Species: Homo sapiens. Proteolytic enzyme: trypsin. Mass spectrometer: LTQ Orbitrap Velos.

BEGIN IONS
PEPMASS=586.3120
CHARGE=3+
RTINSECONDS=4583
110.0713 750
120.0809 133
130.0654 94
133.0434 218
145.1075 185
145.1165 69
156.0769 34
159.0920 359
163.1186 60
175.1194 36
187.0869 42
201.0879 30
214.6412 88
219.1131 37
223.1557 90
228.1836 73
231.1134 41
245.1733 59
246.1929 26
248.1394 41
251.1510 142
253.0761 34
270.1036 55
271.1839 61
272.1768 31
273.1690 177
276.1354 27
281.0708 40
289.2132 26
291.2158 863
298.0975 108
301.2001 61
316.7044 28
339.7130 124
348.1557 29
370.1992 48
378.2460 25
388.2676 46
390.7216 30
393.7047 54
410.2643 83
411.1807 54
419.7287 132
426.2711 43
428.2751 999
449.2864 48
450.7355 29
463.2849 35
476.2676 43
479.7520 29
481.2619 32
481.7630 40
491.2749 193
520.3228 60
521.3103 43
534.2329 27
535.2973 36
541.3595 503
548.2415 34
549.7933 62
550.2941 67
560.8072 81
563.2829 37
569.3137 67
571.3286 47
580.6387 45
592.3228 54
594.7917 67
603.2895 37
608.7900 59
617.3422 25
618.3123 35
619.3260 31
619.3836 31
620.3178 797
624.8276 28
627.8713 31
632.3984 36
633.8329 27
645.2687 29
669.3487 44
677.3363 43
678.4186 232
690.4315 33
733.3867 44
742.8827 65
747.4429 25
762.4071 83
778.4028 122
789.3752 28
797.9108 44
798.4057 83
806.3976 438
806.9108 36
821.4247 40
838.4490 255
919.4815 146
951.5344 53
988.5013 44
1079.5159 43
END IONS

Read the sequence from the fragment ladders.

The precursor m/z of 586.3120 at charge 3+ translates to a neutral mass of 1755.914 Da.

Starting from water plus a proton (19.018), the y series reads from the C-terminus:
y1 291.2158: +272.1980 = K(+144.10)
y2 428.2751: +137.0593 = H
y3 541.3595: +113.0844 = L/I
y4 678.4186: +137.0591 = H
y5 838.4490: +160.0304 = C(+57.02)
y6 951.5344: +113.0854 = L/I
Last y ion to whole peptide (MH+): 805.39 = a gap of unknown composition

From the N-terminus, the b series, with one proton (1.007) as its origin:
b1 273.1690: +272.1617 = Q with the terminal +144.10
b3 491.2749: +218.1059 = a gap that fits A + F (order open)
b4 620.3178: +129.0429 = E
b5 806.3976: +186.0798 = W
b6 919.4815: +113.0839 = L/I
b7 1079.5159: +160.0344 = C(+57.02)

What the steps support is (itraq4)-Q[gap 218.1059]EWLC(cam)HLHK(itraq4); they leave the rest open. Any L could be I.

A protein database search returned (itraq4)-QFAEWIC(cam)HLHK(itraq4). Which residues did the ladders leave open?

Gap 218.1059 -> FA (218.106)
The whole peptide comes to 1755.912 Da, against 1755.914 measured.

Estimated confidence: almost certain
Labelled peaks:
110.0713	Imm-H
120.0809	Imm-F
133.0434	Imm-C(cam)
145.1075	tag ion
159.0920	Imm-W
201.0879	int AE
214.6412	y2++
219.1131	int FA
223.1557	int HL-CO
245.1733	a1+
251.1510	int HL
270.1036	int C(cam)H-CO
271.1839	y3++
273.1690	b1+
291.2158	y1+
298.0975	int C(cam)H
339.7130	y4++
348.1557	int FAE
410.2643	y2-H2O+
411.1807	int IC(cam)H
419.7287	y5++
428.2751	y2+
463.2849	a3+
476.2676	y6++
491.2749	b3+
534.2329	int FAEW
541.3595	y3+
548.2415	int C(cam)HLH
569.3137	y7++
580.6387	p-NH3+++
592.3228	a4+
603.2895	b4-NH3+
608.7900	b8++
620.3178	b4+
624.8276	y8-H2O++
633.8329	y8++
669.3487	y9++
678.4186	y4+
742.8827	y10++
778.4028	a5+
789.3752	b5-NH3+
806.3976	b5+
821.4247	y5-NH3+
838.4490	y5+
919.4815	b6+
951.5344	y6+
1079.5159	b7+